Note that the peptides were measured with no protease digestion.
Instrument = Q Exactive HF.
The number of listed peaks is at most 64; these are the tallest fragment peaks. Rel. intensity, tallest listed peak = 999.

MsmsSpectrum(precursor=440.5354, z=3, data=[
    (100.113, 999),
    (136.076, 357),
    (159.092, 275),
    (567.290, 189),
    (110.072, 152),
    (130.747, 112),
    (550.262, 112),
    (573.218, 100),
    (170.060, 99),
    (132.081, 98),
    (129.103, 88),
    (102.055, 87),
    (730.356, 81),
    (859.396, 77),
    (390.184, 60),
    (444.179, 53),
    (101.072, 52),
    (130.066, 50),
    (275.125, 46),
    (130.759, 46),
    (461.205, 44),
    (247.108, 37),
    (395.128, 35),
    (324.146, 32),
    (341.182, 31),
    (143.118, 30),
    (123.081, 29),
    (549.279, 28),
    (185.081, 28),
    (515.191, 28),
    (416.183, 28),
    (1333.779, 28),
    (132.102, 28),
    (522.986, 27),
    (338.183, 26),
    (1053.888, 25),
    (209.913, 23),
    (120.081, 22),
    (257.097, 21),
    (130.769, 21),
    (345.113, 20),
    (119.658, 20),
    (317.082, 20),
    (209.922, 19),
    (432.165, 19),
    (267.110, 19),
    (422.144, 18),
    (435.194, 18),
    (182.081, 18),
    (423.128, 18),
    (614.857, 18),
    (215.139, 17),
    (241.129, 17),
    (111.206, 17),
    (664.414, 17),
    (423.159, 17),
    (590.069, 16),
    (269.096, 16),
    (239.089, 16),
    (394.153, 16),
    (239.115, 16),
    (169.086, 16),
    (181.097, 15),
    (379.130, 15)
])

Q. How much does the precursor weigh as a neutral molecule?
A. That works out to 1318.584 Da: (m/z − 1.00728) × 3.

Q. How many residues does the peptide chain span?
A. Residues: 9.

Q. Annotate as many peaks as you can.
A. 101.072 [imm. Q]; 102.055 [imm. E]; 110.072 [imm. H]; 136.076 [imm. Y]; 159.092 [imm. W]; 182.081 [y1]; 324.146 [b2]; 338.183 [y2]; 461.205 [b3]; 549.279 [y4-H2O]; 550.262 [y4-NH3]; 567.290 [y4]; 730.356 [y5]; 859.396 [y6]

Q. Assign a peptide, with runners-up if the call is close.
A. WHHEYQTRY
Match confidence: secure, 99%

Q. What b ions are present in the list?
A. b2 and b3.

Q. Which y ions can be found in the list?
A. y1, y2, y4, y5 and y6.

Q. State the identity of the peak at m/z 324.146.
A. Identity of m/z 324.146: b2 - the first 2 residues (WH), charge 1+.